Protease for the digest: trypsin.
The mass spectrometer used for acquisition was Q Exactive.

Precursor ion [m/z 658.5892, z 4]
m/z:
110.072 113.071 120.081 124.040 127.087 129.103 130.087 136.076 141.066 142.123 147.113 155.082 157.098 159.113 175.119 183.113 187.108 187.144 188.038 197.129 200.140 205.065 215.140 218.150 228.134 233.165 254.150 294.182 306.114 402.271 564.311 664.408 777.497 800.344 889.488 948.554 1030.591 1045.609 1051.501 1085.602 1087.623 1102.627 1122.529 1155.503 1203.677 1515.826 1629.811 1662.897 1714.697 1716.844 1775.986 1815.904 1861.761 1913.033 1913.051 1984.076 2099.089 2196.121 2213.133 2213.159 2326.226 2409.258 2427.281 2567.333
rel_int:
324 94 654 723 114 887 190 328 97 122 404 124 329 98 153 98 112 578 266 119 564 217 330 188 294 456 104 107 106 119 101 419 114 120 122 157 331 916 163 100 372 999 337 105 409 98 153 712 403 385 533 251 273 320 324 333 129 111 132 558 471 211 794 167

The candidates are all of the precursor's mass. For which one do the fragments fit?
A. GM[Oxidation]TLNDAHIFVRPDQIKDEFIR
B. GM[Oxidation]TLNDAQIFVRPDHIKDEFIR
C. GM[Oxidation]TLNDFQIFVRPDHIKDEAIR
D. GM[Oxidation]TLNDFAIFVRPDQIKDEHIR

Answer: A

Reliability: 99%
Ion assignments: 110.072: immonium H, 120.081: immonium F, 141.066: b2-CH4SO, 175.119: y1, 205.065: b2, 306.114: b3, 564.311: y4, 1515.826: y12, 1662.897: y13, 1775.986: y14, 1913.033: y15, 1984.076: y16, 2099.089: y17, 2196.121: y18-NH3, 2213.159: y18, 2326.226: y19, 2409.258: y20-H2O, 2427.281: y20